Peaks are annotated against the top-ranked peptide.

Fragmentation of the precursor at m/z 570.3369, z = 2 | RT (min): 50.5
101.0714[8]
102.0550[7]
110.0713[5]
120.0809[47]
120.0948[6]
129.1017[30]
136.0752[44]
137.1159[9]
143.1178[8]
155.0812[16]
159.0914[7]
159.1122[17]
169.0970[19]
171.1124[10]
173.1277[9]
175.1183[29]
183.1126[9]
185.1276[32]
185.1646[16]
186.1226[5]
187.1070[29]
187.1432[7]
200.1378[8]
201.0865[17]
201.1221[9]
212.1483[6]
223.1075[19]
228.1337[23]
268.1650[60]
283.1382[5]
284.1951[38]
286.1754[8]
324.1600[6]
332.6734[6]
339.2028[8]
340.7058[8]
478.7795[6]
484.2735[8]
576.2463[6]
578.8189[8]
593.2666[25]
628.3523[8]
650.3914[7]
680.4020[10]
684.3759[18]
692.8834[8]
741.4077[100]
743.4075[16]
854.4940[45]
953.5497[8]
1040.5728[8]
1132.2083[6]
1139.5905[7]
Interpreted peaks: 185.1276 y1 +R[Label:13C(6)15N(4)]; 284.1951 y2 +V; 484.2735 y4 +AE; 741.4077 y7 +GLS; 854.4940 y8 +I; 187.1070 b2 +VS; 286.1754 b3 +V; 169.0970 b2-H2O; 268.1650 b3-H2O; 159.1122 a2; 143.1178 int(IG-CO); 171.1124 int(IG); 173.1277 int(LS-CO); 183.1126 int(LS-H2O); 201.0865 int(AE); 201.1221 int(LS); 102.0550 imm E
Assignment: VSVIGLSAEVR[Label:13C(6)15N(4)] (prob. 0.99)
Modifications: a heavy SILAC label on R11
Molecular formula: C43[13C]6H88N10[15N]4O16
Monoisotopic mass: 1138.6585 Da
Precursor mass error: +0.6 ppm
Intensity explained: 48%
Bonds covered: 6 of 10
Precursor neutral mass: 1138.659 Da
Stretches of unproven order: V1-S2, G5-S7, A8-E9

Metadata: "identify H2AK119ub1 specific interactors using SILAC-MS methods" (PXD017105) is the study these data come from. Sample source (organism): Homo sapiens. SILAC-labelled 293T nuclear extract; pull-down with biotinylated H2A or H2AK119ub1 mononucleosomes on streptavidin beads; light and heavy eluates combined, in-gel digested; nano-LC-MS/MS on Easy nLC 1000 with Q Exactive. Conditions of this sample: strain: HEK293T; material: nuclear extract pull-down; extract: mononucleosome pull-down, in-gel digest; bait: H2AK119ub1 mononucleosome and unmodified H2A mononucleosome mixed. Peptides were generated by digestion with trypsin. Fragmentation by HCD; spectra measured on Q Exactive.